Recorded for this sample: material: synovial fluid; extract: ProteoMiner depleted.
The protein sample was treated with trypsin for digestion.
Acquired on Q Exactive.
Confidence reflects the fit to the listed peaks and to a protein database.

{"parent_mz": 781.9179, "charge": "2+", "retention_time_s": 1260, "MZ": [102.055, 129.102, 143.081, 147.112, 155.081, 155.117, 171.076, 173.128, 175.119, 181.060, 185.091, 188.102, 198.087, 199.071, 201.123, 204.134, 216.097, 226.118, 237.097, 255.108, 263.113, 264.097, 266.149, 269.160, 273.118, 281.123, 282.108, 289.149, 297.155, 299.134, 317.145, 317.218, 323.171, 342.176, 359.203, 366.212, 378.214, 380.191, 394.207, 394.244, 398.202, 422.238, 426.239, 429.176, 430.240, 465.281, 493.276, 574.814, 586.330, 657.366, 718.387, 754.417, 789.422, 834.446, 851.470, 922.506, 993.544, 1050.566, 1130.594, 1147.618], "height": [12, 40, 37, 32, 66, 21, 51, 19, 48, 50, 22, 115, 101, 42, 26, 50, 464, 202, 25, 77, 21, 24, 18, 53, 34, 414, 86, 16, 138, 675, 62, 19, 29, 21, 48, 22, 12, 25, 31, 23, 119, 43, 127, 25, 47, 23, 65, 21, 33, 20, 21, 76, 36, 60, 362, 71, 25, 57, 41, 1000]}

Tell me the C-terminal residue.
That is arginine (R).

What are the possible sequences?
NTTVPGAAPPAGVAPSR
How sure: 0.99
Next best: -

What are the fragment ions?
175.119 = y1 +R | 359.203 = y3 +PS | 430.240 = y4 +A | 586.330 = y6 +GV | 657.366 = y7 +A | 754.417 = y8 +P | 851.470 = y9 +P | 426.239 = y9^2 | 922.506 = y10 +A | 993.544 = y11 +A | 1050.566 = y12 +G | 1147.618 = y13 +P | 216.097 = b2 +NT | 317.145 = b3 +T | 342.176 = y3-NH3 | 834.446 = y9-NH3 | 1130.594 = y13-NH3 | 198.087 = b2-H2O | 199.071 = b2-NH3 | 299.134 = b3-H2O | 398.202 = b4-H2O | 188.102 = a2 | 289.149 = a3 | 143.081 = internal AA | 155.081 = internal PG | 173.128 = internal TV-CO | 185.091 = internal PS | 201.123 = internal TV | 226.118 = internal PGA | 266.149 = internal APP | 297.155 = internal PGAA | 323.171 = internal PPAG | 394.207 = internal PGAAP | 422.238 = internal PPAGV | 493.276 = internal PPAGVA

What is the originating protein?
Microtubule-associated protein (MAP4, A0A3Q2LJQ0), residues 1941 to 1957.

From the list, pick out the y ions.
y1, y3, y4, y6, y7, y8, y9, y10, y11, y12 and y13.

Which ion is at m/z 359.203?
For m/z 359.203, the assignment is y3: the last 3 residues (PSR), charge 1+.